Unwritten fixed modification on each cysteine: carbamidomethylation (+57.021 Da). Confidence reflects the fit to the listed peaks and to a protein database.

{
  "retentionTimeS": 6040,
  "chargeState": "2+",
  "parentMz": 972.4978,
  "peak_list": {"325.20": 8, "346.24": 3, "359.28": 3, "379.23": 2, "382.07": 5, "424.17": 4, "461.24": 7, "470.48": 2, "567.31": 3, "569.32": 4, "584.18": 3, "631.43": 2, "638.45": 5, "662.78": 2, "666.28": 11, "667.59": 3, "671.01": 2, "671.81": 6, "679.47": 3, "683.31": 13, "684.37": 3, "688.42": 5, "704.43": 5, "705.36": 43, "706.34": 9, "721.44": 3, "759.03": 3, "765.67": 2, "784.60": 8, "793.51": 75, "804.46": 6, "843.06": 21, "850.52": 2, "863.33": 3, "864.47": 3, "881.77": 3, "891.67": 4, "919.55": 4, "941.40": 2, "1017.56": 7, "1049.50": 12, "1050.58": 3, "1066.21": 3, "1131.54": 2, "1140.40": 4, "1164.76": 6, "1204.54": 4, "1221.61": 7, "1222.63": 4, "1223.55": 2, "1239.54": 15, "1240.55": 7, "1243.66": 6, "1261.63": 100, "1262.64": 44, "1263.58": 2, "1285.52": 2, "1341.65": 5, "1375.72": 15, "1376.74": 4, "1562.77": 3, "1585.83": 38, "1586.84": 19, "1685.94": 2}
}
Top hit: VCVPLNPDTGSVPLIHPE
Estimated confidence: 99%
Modifications: only the fixed ones
Chemical formula: C86H138N22O27S
Calculated monoisotopic mass: 1942.9822 Da
Precursor mass error: -0.6 ppm
Intensity explained: 77%
Bonds covered: 8 of 17
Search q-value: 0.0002
Protein's organism: Schizosaccharomyces pombe
Order not fixed by the main ion series: V1-C2, P4-L5, P7-D8, T9-S11, P13-I15, H16-E18
Peak identities: 382.07 (y3) | 705.36 (y6) | 804.46 (y7) | 1049.50 (y10) | 1261.63 (y12) | 631.43 (y12^2) | 1375.72 (y13) | 1585.83 (y15) | 793.51 (y15^2) | 843.06 (y16^2) | 359.28 (b3) | 569.32 (b5) | 683.31 (b6) | 1140.40 (b11) | 1239.54 (b12) | 1562.77 (b15) | 1243.66 (y12-H2O) | 666.28 (b6-NH3) | 1221.61 (b12-H2O) | 684.37 (b6 13C) | 706.34 (y6 13C) | 1050.58 (y10 13C) | 1240.55 (b12 13C) | 1262.64 (y12 13C) | 1376.74 (y13 13C) | 1586.84 (y15 13C)

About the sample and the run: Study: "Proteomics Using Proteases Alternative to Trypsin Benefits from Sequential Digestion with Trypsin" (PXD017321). The sample analysed here came from Schizosaccharomyces pombe OY26. Recorded for this sample: strain: oy26; material: whole cell lysate; extract: in-gel digest with GluC. Cleavage enzyme: Glu-C. Precursors were fragmented using CID; instrument: LTQ Orbitrap Elite. Fragments were measured at unit resolution, so match them within 0.5 m/z.